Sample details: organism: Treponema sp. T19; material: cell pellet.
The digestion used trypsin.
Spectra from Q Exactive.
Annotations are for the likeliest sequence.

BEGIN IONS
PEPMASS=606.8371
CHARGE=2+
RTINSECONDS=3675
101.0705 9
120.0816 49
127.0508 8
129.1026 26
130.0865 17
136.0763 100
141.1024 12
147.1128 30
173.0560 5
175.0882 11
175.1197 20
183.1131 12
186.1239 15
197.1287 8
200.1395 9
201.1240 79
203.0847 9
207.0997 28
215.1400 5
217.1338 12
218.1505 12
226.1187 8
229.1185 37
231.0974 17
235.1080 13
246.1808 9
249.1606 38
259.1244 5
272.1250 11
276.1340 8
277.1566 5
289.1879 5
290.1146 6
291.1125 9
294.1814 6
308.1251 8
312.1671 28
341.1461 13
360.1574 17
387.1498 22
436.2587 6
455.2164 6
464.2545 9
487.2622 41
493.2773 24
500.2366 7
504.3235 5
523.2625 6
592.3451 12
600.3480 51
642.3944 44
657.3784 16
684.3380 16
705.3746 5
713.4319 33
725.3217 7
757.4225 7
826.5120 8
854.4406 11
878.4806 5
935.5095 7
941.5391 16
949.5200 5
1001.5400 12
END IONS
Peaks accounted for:
- y1 +R, 175.12
- y5, 487.26
- y6 +I, 600.35
- y7 +I, 713.43
- y8 +L, 826.51
- y9 +D, 941.54
- b2 +N(deam)G, 173.06
- b3 +V, 272.13
- b4 +D, 387.15
- b5 +L, 500.24
- y3-NH3, 312.17
Assignment: N(deam)GVDLIIGTPGR (98%)
Theoretical neutral mass: 1211.6510 Da
Mass error: +7.1 ppm
Share of listed intensity explained: 22%
Bonds covered: 7 of 11
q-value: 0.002
Protein match: DEAD/DEAH box helicase (HMPREF9195_00207, A0AA87NS39)
Residues: 120-131
Precursor neutral mass: 1211.660 Da